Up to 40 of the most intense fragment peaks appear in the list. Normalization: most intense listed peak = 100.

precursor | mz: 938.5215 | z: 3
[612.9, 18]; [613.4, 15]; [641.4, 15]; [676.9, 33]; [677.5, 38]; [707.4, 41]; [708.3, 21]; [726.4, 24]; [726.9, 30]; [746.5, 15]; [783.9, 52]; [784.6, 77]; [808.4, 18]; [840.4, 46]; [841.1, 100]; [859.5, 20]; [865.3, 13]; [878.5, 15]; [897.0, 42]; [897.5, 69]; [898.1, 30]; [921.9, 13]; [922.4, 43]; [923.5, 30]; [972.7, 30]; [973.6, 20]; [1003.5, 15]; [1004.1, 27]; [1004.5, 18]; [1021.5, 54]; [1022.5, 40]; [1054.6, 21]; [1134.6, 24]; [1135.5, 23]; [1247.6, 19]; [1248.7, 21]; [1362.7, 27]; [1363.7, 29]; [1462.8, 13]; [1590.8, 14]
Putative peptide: [TMTpro]-TIVQLIHDGAVDLIVNTPYGTGGR - 99%
Modified residues: a TMTpro tag on the N-terminus
Molecular formula: C119[13C]7H206N32[15N]2O38
Theoretical neutral mass: 2812.5408 Da
Precursor error: +0.7 ppm
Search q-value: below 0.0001
Protein: Carbamoyl phosphate synthase large chain (carB, A0A291Q485)
Taxon: Streptomyces formicae
Explained peaks:
y7	707.4
y8	808.4
y9	922.4
y10	1021.5
y11	1134.6
y12	1247.6
y13	1362.7
y18^2	921.9
b4	746.5
b5	859.5
b6	972.7
b8^2	612.9
b9^2	641.4
b10^2	676.9
b11^2	726.4
b12^2	783.9
b13^2	840.4
b14^2	897.5
b16^2	1004.1
b17^2	1054.6
y10-NH3	1004.5
y7 13C	708.3
y9 13C	923.5
b6 13C	973.6
y10 13C	1022.5

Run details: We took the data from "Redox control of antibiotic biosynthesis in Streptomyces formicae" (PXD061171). The sample analysed here came from Streptomyces formicae. Sample details: material: whole-cell biomass; medium: SFM agar; time: 5 days growth. Cleaved with trypsin. Instrument = Orbitrap Eclipse; fragmentation = CID. Fragment masses are of low resolution, good to about 0.5 m/z.